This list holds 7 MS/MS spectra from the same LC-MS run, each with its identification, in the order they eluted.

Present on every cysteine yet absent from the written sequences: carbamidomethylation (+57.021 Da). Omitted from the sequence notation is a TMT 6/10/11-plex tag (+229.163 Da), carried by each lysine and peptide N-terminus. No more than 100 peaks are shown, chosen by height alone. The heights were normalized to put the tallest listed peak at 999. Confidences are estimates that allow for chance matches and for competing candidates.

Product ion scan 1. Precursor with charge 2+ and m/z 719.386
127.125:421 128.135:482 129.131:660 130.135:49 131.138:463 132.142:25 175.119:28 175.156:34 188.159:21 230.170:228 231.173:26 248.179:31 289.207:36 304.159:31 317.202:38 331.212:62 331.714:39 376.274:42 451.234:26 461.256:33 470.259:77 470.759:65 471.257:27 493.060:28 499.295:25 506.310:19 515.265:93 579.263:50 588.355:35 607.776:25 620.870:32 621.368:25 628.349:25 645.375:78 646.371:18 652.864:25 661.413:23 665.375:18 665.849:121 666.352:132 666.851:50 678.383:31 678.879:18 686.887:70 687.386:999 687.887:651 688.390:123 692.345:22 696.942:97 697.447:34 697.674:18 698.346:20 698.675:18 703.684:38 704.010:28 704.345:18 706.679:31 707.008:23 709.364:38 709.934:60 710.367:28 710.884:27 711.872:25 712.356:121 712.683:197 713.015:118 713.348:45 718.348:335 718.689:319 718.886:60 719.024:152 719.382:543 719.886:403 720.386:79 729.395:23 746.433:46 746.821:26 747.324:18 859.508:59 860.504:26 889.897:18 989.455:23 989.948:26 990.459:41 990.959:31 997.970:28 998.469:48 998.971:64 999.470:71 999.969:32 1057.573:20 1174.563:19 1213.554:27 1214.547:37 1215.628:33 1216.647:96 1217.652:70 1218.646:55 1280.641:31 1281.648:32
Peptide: SM[Oxidation]DITGPKD
Chance of being right: 90%
Modified residues: oxidation on M2
Formula: C55[13C]8H106N12[15N]2O21S
Share of listed intensity explained: 59%
Fragment matches: 687.386 precursor-CH4SO^2, 129.131 reporter, 687.887 precursor-CH4SO^2 13C, 719.382 precursor^2, 128.135 reporter, 131.138 reporter, 127.125 reporter, 719.886 precursor^2 13C, 230.170 whole tag, 688.390 precursor-CH4SO^2 13C2, 515.265 b3-CH4SO, 720.386 precursor^2 13C2, 645.375 y4, 859.508 y6, 579.263 b3, 130.135 reporter, 317.202 b1, 289.207 a1, 588.355 y3, 860.504 y6 13C, 231.173 whole tag 13C, 628.349 y4-NH3, 652.864 b8^2, 132.142 reporter 13C, 729.395 y5-NH3, 692.345 b4, 1057.573 y8-CH4SO

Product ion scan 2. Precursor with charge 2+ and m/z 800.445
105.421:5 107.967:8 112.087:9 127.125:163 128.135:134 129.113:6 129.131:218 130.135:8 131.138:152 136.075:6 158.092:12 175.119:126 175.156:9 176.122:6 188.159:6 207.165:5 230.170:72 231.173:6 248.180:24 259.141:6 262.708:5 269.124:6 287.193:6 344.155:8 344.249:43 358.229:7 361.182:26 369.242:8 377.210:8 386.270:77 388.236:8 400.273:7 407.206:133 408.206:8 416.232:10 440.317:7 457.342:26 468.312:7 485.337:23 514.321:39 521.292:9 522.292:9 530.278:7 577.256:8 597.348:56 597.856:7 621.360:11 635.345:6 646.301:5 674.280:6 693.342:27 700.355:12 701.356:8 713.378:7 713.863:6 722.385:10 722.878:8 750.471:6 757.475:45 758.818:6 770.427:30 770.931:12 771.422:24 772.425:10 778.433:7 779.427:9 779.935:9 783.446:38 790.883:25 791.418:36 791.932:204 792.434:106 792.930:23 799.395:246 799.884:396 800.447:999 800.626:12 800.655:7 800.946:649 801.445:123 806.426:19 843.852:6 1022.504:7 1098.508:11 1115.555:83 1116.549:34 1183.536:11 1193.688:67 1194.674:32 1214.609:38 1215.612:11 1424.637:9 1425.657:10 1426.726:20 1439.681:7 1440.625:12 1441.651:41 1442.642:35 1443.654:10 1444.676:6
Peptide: RVPPAQSIDMTR
Chance of being right: 90%
Modified residues: only the fixed ones
Formula: C65[13C]4H119N20[15N]O20S
Share of listed intensity explained: 70%
Fragment matches: 800.447 precursor^2, 800.946 precursor^2 13C, 129.131 reporter, 791.932 precursor-NH3^2, 127.125 reporter, 131.138 reporter, 128.135 reporter, 407.206 y3, 175.119 y1, 801.445 precursor^2 13C2, 792.434 precursor-NH3^2 13C, 1115.555 y10, 386.270 b1, 230.170 whole tag, 1193.688 b9, 597.348 b9^2, 1214.609 y11, 1116.549 y10 13C, 457.342 a2, 485.337 b2, 792.930 precursor-NH3^2 13C2, 158.092 y1-NH3, 1215.612 y11 13C, 1098.508 y10-NH3, 112.087 immonium R-NH3, 408.206 y3 13C, 130.135 reporter, 468.312 b2-NH3, 713.378 b11^2, 750.471 b5, 231.173 whole tag 13C, 129.113 immonium R, 259.141 y2-NH3, 176.122 y1 13C

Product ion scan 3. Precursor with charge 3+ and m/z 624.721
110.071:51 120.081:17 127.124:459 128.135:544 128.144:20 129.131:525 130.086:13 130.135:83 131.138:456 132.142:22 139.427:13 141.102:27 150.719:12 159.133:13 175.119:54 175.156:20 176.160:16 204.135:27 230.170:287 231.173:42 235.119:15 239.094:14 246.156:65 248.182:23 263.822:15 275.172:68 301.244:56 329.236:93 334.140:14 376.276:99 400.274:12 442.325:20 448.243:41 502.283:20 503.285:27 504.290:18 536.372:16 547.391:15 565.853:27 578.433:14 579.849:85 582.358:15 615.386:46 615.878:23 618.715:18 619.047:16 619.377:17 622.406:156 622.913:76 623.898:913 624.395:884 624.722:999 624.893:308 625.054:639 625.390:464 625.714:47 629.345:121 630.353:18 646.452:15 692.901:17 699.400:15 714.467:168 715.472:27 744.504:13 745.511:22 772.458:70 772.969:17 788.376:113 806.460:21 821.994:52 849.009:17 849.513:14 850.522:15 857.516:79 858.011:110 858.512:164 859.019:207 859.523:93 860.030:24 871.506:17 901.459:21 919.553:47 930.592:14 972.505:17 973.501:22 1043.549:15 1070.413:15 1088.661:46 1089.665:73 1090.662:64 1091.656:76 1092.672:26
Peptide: VANDATKPQIK
Chance of being right: 99%
Modified residues: only the fixed ones
Formula: C75[13C]12H149N18[15N]3O23
Share of listed intensity explained: 56%
Source protein: Large ribosomal subunit protein uL23 (rplW, A0A222ETI0)
Species: Qipengyuania flava
Fragment matches: 624.722 precursor^3, 625.054 precursor^3 13C, 128.135 reporter, 129.131 reporter, 625.390 precursor^3 13C2, 127.124 reporter, 131.138 reporter, 230.170 whole tag, 714.467 y4, 622.406 y7^2, 629.345 b4, 376.276 y1, 329.236 b1, 579.849 b7^2, 130.135 reporter, 622.913 y7^2 13C, 772.458 y10^2, 301.244 a1, 231.173 whole tag 13C, 715.472 y4 13C, 132.142 reporter 13C, 618.715 precursor-H2O^3, 630.353 b4 13C, 619.377 precursor-H2O^3 13C2, 619.047 precursor-H2O^3 13C, 536.372 y5^2, 400.274 b2

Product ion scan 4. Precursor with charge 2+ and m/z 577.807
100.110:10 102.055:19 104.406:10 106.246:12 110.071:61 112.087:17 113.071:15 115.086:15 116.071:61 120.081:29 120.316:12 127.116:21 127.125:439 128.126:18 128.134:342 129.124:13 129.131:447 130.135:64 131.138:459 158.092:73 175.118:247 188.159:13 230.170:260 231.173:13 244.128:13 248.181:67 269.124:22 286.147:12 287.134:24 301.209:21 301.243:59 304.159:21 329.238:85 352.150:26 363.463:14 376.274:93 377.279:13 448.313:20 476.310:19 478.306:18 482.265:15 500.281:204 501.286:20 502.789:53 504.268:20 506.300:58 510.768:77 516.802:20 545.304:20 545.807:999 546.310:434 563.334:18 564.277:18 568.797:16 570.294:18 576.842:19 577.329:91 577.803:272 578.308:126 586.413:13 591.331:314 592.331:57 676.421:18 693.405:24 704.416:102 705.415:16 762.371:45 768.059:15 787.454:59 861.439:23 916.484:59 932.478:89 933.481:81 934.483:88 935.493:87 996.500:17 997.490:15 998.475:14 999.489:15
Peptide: VFDLM[Oxidation]ER
Chance of being right: 99%
Modified residues: oxidation on M5
Formula: C48[13C]4H84N11[15N]O15S
Share of listed intensity explained: 79%
Fragment matches: 545.807 precursor-CH4SO^2, 131.138 reporter, 129.131 reporter, 127.125 reporter, 546.310 precursor-CH4SO^2 13C, 128.134 reporter, 591.331 b3, 577.803 precursor^2, 230.170 whole tag, 175.118 y1, 500.281 y4-CH4SO, 578.308 precursor^2 13C, 704.416 b4, 329.238 b1, 158.092 y1-NH3, 130.135 reporter, 301.243 a1, 787.454 b5-CH4SO, 592.331 b3 13C, 762.371 y6-CH4SO, 120.081 immonium F, 287.134 y2-NH3, 304.159 y2, 501.286 y4-CH4SO 13C, 448.313 a2, 476.310 b2, 102.055 immonium E, 564.277 y4, 563.334 a3, 128.126 reporter, 676.421 a4, 112.087 immonium R-NH3, 568.797 precursor-H2O^2, 705.415 b4 13C, 129.124 reporter, 231.173 whole tag 13C, 286.147 y2-H2O

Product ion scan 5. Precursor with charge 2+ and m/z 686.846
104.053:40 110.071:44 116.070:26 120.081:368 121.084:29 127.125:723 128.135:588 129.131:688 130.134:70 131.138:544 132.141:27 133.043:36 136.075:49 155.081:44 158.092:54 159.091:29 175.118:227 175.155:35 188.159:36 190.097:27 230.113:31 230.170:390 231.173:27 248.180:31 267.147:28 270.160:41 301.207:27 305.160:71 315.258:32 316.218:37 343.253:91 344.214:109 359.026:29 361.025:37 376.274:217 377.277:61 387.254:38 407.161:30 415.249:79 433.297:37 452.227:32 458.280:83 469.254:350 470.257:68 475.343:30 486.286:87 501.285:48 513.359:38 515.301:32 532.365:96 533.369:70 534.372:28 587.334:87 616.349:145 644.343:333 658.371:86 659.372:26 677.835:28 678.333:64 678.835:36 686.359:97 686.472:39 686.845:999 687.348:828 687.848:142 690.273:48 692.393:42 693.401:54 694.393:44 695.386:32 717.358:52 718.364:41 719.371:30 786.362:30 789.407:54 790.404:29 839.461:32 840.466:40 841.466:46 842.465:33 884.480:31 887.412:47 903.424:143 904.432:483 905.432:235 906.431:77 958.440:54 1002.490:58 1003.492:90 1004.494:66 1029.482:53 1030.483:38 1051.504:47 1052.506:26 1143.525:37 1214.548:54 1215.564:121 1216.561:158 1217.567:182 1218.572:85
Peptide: NAATAMDFFR
Chance of being right: 99%
Modified residues: only the fixed ones
Formula: C58[13C]4H94N15[15N]O17S
Share of listed intensity explained: 69%
Source protein: Probable potassium transport system protein Kup (kup, A0A5P6NBR3)
Species: Qipengyuania flava
Fragment matches: 686.845 precursor^2, 687.348 precursor^2 13C, 127.125 reporter, 129.131 reporter, 128.135 reporter, 131.138 reporter, 904.432 b7, 230.170 whole tag, 120.081 immonium F, 469.254 y3, 905.432 b7 13C, 175.118 y1, 687.848 precursor^2 13C2, 344.214 b1, 587.334 b4, 486.286 b3, 658.371 b5, 415.249 b2, 906.431 b7 13C2, 305.160 y2-NH3, 130.134 reporter, 470.257 y3 13C, 678.333 precursor-NH3^2, 789.407 b6, 958.440 y8, 158.092 y1-NH3, 1029.482 y9, 887.412 y7, 1051.504 b8, 104.053 immonium M, 1030.483 y9 13C, 387.254 a2, 316.218 a1, 678.835 precursor-NH3^2 13C, 452.227 y3-NH3, 786.362 y6, 121.084 immonium F 13C, 790.404 b6 13C, 677.835 precursor-H2O^2, 132.141 reporter 13C, 231.173 whole tag 13C, 659.372 b5 13C, 1052.506 b8 13C

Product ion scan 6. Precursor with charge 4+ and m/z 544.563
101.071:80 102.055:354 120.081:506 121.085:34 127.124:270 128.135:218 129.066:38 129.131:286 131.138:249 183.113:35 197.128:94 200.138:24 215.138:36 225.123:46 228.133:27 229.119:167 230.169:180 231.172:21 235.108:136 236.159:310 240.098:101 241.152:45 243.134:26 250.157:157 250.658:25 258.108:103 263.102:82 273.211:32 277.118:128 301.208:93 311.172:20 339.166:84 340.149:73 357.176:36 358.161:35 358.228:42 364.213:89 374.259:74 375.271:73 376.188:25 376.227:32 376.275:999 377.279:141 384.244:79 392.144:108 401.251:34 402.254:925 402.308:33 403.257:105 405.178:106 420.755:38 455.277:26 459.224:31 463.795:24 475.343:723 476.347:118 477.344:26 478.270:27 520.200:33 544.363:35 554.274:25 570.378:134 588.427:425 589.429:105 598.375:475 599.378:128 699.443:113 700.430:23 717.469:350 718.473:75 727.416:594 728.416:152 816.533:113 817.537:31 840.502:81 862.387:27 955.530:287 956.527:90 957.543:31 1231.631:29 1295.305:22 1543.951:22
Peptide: ATPVELDFEQVELVK
Chance of being right: 99%
Modified residues: only the fixed ones
Formula: C94[13C]8H165N19[15N]2O30
Share of listed intensity explained: 88%
Source protein: Transcription termination/antitermination protein NusG (nusG, A0A222EX79)
Species: Qipengyuania flava
Fragment matches: 376.275 y1, 402.254 b2, 475.343 y2, 727.416 b5, 120.081 immonium F, 598.375 b4, 588.427 y3, 102.055 immonium E, 717.469 y4, 955.530 b7, 129.131 reporter, 127.124 reporter, 131.138 reporter, 128.135 reporter, 230.169 whole tag, 229.119 int(VE), 728.416 b5 13C, 377.279 y1 13C, 235.108 int(DF-CO), 570.378 a4, 599.378 b4 13C, 277.118 int(FE), 476.347 y2 13C, 816.533 y5, 392.144 int(DFE), 405.178 int(FEQ), 403.257 b2 13C, 589.429 y3 13C, 258.108 int(EQ), 240.098 int(EQ-H2O), 197.128 int(PV), 301.208 b1, 956.527 b7 13C, 339.166 int(EQV-H2O), 263.102 int(DF), 840.502 b6, 101.071 immonium Q, 384.244 b2-H2O, 718.473 y4 13C, 374.259 a2, 340.149 int(ELD-H2O), 225.123 int(EL-H2O), 215.138 int(EL-CO), 357.176 int(EQV), 358.161 int(ELD), 121.085 immonium F 13C, 520.200 int(DFEQ), 273.211 a1, 817.537 y5 13C, 1231.631 b9, 228.133 int(QV), 243.134 int(EL), 376.188 int(LDF), 200.138 int(QV-CO), 463.795 y6-H2O^2, 231.172 whole tag 13C

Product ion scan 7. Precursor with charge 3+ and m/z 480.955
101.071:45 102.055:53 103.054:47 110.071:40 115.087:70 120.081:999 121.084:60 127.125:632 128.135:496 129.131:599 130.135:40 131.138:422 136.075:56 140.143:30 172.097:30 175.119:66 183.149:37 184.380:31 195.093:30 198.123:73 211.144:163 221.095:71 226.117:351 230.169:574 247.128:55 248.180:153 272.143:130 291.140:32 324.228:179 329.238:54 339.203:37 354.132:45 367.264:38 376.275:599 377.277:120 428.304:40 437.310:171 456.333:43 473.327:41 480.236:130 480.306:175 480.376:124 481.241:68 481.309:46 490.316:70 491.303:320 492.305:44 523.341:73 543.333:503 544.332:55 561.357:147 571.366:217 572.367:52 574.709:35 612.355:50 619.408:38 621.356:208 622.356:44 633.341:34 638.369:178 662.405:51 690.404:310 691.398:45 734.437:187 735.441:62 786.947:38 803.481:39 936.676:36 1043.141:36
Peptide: VVDFLFDK
Chance of being right: 99%
Modified residues: only the fixed ones
Formula: C64[13C]8H111N11[15N]2O17
Share of listed intensity explained: 60%
Source protein: Trigger factor (tig, A0A5P6NCR0)
Species: Qipengyuania flava
Fragment matches: 120.081 immonium F, 127.125 reporter, 129.131 reporter, 376.275 y1, 230.169 whole tag, 543.333 b3, 128.135 reporter, 131.138 reporter, 491.303 y2, 690.404 b4, 638.369 y3, 377.277 y1 13C, 121.084 immonium F 13C, 544.332 b3 13C, 329.238 b1, 662.405 a4, 492.305 y2 13C, 428.304 b2, 130.135 reporter, 803.481 b5

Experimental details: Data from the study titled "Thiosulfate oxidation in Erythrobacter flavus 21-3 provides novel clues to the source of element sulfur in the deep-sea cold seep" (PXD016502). The sample comes from Qipengyuania flava. Experimental condition: strain: 21-3; genome: CP032228; material: cells; genotype: wild type; medium: 2216E marine broth in artificial seawater. Protease used: trypsin. Acquisition details: instrument Q Exactive Plus, fragmentation HCD.